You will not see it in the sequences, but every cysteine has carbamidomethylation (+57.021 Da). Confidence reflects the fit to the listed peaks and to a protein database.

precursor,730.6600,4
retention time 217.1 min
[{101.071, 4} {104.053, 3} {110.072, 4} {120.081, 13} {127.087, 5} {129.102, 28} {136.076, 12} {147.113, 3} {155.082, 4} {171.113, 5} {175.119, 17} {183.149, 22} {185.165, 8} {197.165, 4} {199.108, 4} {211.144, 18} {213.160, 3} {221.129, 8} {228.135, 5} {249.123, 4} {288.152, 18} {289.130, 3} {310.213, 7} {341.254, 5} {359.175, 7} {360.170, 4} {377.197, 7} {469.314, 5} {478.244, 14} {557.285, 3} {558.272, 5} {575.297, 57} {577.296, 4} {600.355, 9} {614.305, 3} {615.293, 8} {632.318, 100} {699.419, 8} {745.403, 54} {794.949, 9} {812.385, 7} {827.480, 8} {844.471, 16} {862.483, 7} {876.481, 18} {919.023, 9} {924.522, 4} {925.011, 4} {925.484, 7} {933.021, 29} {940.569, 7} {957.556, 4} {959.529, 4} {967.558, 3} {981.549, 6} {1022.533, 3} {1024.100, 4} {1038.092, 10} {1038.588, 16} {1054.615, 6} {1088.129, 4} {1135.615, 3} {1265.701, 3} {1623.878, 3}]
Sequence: KIVGAMVQIITYRDYLPLVLGPTAMR selected as M+1
Certainty: 90%
Modifications: none
Molecular formula: C134H224N34O34S2
Calculated monoisotopic mass: 2917.6286 Da
Backbone bonds with an ion: 17 of 25
Measured neutral mass: 2918.611 Da (M+1 peak)
Order taken from the database: K1-V3, G4-A5, I10-D14, A24-M25
Annotation:
[{101.071, 4}(imm. Q) {104.053, 3}(imm. M) {110.072, 4}(?) {120.081, 13}(?) {127.087, 5}(internal-GP-CO) {129.102, 28}(?) {136.076, 12}(imm. Y) {147.113, 3}(?) {155.082, 4}(internal-GP) {171.113, 5}(internal-LG) {175.119, 17}(y1) {183.149, 22}(internal-LP-CO) {185.165, 8}(internal-IV-CO) {197.165, 4}(?) {199.108, 4}(internal-PT) {211.144, 18}(internal-LP) {213.160, 3}(internal-IV) {221.129, 8}(?) {228.135, 5}(internal-VQ) {249.123, 4}(?) {288.152, 18}(y5++) {289.130, 3}(y2-NH3) {310.213, 7}(internal-PLV) {341.254, 5}(b3) {359.175, 7}(internal-MVQ) {360.170, 4}(y3-NH3) {377.197, 7}(y3) {469.314, 5}(b5) {478.244, 14}(y4) {557.285, 3}(y5-H2O) {558.272, 5}(y5-NH3) {575.297, 57}(y5) {577.296, 4}(?) {600.355, 9}(b6) {614.305, 3}(y6-H2O) {615.293, 8}(y6-NH3) {632.318, 100}(y6) {699.419, 8}(b7) {745.403, 54}(y7) {794.949, 9}(b14++) {812.385, 7}(?) {827.480, 8}(b8) {844.471, 16}(y8) {862.483, 7}(?) {876.481, 18}(b15++) {919.023, 9}(?) {924.522, 4}(?) {925.011, 4}(?) {925.484, 7}(?) {933.021, 29}(b16++) {940.569, 7}(b9) {957.556, 4}(y9) {959.529, 4}(?) {967.558, 3}(?) {981.549, 6}(b17++) {1022.533, 3}(?) {1024.100, 4}(?) {1038.092, 10}(b18++) {1038.588, 16}(b18++ isotope) {1054.615, 6}(y10) {1088.129, 4}(?) {1135.615, 3}(?) {1265.701, 3}(?) {1623.878, 3}(?)]

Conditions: Source organism: Homo sapiens. Sample conditions: material: peripheral blood mononuclear cells; treatment: untreated control; extract: nuclear proteins; method: Q Exactive LC-MS/MS. The enzyme used for digestion was trypsin. Acquired with HCD fragmentation.